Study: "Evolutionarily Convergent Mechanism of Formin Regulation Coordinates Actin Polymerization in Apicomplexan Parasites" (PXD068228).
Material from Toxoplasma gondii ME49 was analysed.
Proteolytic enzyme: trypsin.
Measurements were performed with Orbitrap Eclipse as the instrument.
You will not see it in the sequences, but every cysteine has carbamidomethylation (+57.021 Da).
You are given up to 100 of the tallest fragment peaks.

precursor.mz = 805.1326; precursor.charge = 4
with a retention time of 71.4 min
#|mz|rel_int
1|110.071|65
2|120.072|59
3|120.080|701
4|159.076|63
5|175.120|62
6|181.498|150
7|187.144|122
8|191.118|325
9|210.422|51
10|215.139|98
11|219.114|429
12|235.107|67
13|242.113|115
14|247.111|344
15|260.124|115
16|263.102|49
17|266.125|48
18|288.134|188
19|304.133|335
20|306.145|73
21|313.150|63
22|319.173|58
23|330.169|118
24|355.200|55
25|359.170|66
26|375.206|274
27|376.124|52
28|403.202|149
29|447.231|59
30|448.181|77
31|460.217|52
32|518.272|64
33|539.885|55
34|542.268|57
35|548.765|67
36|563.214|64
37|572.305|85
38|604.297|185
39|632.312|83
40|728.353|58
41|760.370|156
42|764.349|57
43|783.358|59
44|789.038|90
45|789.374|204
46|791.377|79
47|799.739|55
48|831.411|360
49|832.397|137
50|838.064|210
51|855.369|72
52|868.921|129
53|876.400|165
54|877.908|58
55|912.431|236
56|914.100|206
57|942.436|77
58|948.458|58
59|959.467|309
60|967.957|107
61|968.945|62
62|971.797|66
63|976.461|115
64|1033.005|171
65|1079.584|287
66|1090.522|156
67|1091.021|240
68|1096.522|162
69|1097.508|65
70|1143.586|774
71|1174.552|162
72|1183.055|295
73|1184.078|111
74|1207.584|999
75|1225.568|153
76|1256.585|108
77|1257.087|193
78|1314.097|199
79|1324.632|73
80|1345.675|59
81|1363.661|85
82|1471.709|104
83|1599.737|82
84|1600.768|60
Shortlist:
1. FASATLDFGQDLQSHQFVEHQAQNAQGSR [99%]
Mods: none
Formula: C138H205N43O47
Monoisotopic mass: 3216.4973 Da
Error: +1.2 ppm
Share of listed intensity explained: 62%
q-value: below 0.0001
From protein: Uncharacterized protein (TGME49_254300, S8FDG7)
Residues: 61-89
Protein's organism: Toxoplasma gondii
Observed mass: 3216.501 Da
Stretches of unproven order: F1-A2, A4-T5, G9-Q10, H15-Q16, G27-S28
Matched peaks: y_1 175.120, y_3 319.173, y_4 447.231, y_5 518.272, y_6 632.312, y_7 760.370, y_8 831.411, y_9 959.467, y_10 1096.522, y_10++ 548.765, y_11 1225.568, y_12 1324.632, y_13 1471.709, y_15++ 868.921, y_16++ 912.431, y_17++ 976.461, y_18++ 1033.005, y_19++ 1090.522, y_21++ 1183.055, y_21+++ 789.038, y_22++ 1256.585, y_22+++ 838.064, y_23++ 1314.097, y_23+++ 876.400, y_24+++ 914.100, b_2 219.114, b_3 306.145, y_9-NH3 942.436, y_14-H2O++ 791.377, y_17-NH3++ 967.957, y_21-NH3++ 1174.552, b_3-H2O 288.134, b_4-H2O 359.170, b_5-H2O 460.217, a_2 191.118, internal AS 159.076, internal TL-CO 187.144, internal TL 215.139, internal DF-CO 235.107, internal SAT-H2O 242.113, internal SAT 260.124, internal DF 263.102, internal HQ 266.125, internal TLD 330.169, internal QFV 375.206, internal DFGQ 448.181, immonium H 110.071, immonium F 120.080, y_21+++ isotope 789.374, y_19++ isotope 1091.021, y_22++ isotope 1257.087